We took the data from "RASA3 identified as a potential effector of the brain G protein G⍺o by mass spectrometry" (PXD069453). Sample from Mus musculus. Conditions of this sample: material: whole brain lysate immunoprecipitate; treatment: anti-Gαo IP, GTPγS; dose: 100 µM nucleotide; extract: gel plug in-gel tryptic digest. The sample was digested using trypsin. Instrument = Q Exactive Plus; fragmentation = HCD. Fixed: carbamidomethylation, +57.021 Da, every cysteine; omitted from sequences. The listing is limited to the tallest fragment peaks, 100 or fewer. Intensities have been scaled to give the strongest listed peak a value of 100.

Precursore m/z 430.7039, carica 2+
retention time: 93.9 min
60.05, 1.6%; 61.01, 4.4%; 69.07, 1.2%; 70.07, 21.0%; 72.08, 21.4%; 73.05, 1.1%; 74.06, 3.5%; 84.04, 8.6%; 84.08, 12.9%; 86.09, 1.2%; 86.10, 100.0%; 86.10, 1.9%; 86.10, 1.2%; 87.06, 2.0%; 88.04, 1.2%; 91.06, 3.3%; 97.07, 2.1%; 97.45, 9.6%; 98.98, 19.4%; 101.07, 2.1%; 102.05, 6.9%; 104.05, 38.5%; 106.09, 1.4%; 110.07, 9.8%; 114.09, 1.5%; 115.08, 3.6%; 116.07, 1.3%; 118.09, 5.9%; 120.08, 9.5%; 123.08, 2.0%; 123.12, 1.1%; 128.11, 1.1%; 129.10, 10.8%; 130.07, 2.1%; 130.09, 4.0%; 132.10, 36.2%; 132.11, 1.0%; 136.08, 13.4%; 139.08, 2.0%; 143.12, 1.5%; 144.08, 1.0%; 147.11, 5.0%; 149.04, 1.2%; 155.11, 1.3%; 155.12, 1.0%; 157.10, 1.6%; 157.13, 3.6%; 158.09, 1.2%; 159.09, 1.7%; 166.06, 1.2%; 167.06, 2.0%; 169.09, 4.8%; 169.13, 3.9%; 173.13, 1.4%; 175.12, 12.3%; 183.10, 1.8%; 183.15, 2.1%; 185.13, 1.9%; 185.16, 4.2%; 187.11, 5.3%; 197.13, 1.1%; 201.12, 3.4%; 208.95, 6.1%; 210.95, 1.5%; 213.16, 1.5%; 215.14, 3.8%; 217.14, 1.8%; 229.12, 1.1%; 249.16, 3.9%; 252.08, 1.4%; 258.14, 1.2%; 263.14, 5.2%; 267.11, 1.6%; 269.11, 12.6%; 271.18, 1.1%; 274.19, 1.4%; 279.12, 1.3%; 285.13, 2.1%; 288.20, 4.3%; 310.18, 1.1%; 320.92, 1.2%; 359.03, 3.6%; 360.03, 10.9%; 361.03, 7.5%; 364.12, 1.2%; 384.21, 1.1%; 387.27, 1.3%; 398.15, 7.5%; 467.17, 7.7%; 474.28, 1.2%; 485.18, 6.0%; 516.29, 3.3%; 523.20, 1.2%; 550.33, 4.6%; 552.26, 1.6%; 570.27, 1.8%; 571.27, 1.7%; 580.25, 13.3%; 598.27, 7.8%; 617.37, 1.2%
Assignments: y1 132.10 | y2 263.14 | b2 269.11 | b3 398.15 | b4 485.18 | b5 598.27 | y1-H2O 114.09 | b4-H2O 467.17 | b5-H2O 580.25 | a5 570.27 | SL-CO internal 173.13 | SL internal 201.12 | HE internal 267.11 | imm. S 60.05 | imm. E-H2O 84.04 | imm. L/I 86.10 | imm. E 102.05 | imm. M 104.05 | imm. H 110.07
Sequence: MHESLML
Posterior probability: 90%
Chemical formula: C36H61N9O11S2
Precursor error: +0.1 ppm
Matched intensity: 47%
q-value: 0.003
Source protein: Guanine nucleotide-binding protein G(o) subunit alpha (Gnao1, P18872)
Protein positions: 244-250
Protein's organism: Mus musculus
Precursor neutral mass: 859.393 Da
Termini: one end was not made by the enzyme
Residues the ladder does not order: M1-H2